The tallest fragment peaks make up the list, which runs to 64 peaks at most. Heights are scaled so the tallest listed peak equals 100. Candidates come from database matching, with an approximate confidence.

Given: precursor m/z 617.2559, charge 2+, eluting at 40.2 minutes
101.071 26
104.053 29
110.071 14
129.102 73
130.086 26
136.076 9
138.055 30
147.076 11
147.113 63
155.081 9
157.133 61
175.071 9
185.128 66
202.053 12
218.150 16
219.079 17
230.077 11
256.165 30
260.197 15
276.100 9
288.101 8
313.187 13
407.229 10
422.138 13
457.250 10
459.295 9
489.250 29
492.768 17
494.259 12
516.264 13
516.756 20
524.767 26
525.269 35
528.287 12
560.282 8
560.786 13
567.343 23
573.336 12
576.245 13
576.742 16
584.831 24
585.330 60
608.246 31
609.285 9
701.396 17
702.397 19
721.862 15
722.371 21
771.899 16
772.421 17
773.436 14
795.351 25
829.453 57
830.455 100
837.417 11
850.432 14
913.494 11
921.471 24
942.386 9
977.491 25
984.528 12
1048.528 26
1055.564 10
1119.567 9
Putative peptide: QYM[Oxidation]GEDSPYK
Reliability: 0.99
Mods: oxidation on M3
Molecular formula: C53H76N12O20S
Monoisotopic mass: 1232.5020 Da
Error: -3.8 ppm
Intensity explained: 24%
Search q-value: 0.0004
Observed mass: 1232.497 Da
Residues whose order the peaks leave open: Q1-Y2, G4-E5, P8-Y9
What each peak is: a1 at 101.071, immonium M at 104.053, y1-H2O at 129.102, y1-NH3 at 130.086, immonium Y at 136.076, y1 at 147.113, y3 at 407.229, b3-NH3 at 422.138, y4 at 494.259, prec-H2O++ at 608.246, y5 at 609.285, y7 at 795.351, y8 at 942.386
Probably mixed in: LAAM[Oxidation]GAQNAQLK (2+), giving b2 at 185.128, b3 at 256.165, y2 at 260.197, y4 at 459.295, y5 at 573.336, y6 at 701.396, y8 at 829.453

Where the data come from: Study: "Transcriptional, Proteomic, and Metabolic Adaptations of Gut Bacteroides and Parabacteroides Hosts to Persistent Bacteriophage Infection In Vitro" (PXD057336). The protease here was trypsin. Note that the data were acquired on Orbitrap Exploris 480 with HCD fragmentation.